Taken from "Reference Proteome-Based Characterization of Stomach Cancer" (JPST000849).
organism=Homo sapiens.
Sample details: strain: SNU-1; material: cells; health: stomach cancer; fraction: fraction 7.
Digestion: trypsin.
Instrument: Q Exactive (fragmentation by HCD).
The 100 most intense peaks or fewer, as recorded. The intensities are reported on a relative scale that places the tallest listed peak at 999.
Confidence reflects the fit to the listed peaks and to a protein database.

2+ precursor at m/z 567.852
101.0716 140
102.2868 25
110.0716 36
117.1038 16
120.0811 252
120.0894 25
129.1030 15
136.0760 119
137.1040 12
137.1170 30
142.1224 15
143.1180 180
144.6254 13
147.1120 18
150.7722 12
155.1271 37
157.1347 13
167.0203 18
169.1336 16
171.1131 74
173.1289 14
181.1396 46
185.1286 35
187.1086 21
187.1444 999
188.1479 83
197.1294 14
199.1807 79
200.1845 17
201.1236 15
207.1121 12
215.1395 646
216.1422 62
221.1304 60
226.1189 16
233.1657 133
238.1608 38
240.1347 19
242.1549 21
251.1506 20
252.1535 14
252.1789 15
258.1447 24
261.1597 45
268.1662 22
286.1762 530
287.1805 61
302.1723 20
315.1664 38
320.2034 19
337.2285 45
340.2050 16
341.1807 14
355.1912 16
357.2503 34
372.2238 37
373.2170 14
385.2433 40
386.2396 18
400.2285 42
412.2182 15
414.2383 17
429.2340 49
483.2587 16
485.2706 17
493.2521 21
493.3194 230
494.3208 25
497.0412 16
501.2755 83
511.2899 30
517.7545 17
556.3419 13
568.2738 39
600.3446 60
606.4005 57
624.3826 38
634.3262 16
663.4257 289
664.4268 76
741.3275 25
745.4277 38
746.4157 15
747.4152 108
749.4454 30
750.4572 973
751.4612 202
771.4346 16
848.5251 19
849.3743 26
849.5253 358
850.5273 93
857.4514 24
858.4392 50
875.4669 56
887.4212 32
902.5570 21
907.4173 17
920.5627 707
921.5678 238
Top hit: TLAVSGLGVVGR(+6.02)
Reliability: 99%
Not ruled out: -
PTMs: a heavy SILAC label on R12 | Matched intensity: 73% | Taxon: Homo sapiens | Neutral mass: 1133.689 Da | Residues whose order the peaks leave open: T1-L2, G8-V9
Explained peaks: internal AV-CO = 143.1180, internal LA-CO = 157.1347, internal AV = 171.1131, y1 = 181.1396, internal LA = 185.1286, internal VS = 187.1086, a2 = 187.1444, a2 iso1 = 188.1479, b2-H2O = 197.1294, b2 = 215.1395, b2 iso1 = 216.1422, y2 = 238.1608, internal AVS-H2O = 240.1347, internal AVS = 258.1447, b3-H2O = 268.1662, b3 = 286.1762, b3 iso1 = 287.1805, internal AVSG = 315.1664, y3-NH3 = 320.2034, y3 = 337.2285, a4 = 357.2503, b4 = 385.2433, y5 = 493.3194, y5 iso1 = 494.3208, b6-H2O = 511.2899, y6 = 606.4005, y7 = 663.4257, y7 iso1 = 664.4268, y8 = 750.4572, y8 iso1 = 751.4612, y9 = 849.5253, y9 iso1 = 850.5273, y10-H2O = 902.5570, y10 = 920.5627, y10 iso1 = 921.5678